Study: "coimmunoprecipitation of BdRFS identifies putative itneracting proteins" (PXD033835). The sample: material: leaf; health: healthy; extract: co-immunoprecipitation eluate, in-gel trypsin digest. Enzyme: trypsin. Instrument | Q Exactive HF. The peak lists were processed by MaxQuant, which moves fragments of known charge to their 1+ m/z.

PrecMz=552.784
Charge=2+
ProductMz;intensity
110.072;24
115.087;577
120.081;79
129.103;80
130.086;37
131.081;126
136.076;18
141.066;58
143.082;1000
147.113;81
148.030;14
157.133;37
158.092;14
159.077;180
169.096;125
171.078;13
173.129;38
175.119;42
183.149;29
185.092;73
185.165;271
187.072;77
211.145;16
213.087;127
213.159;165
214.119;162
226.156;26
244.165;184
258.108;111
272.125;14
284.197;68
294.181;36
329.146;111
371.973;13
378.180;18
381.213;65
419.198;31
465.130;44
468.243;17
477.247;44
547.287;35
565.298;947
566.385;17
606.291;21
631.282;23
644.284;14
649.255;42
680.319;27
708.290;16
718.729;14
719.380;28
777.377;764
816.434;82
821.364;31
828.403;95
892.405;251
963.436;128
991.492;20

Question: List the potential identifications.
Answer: IVAISM(ox)DDPK, 99%

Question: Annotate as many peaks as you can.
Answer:
* 129.103 = y1-H2O
* 130.086 = y1-NH3
* 147.113 = y1
* 185.165 = a2
* 213.159 = b2
* 226.156 = y2-H2O
* 244.165 = y2
* 284.197 = b3
* 644.284 = y6-CH4SO
* 708.290 = y6
* 821.364 = y7
* 892.405 = y8

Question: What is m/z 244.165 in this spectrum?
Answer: The ion y2 accounts for m/z 244.165: the last 2 residues (PK), charge 1+.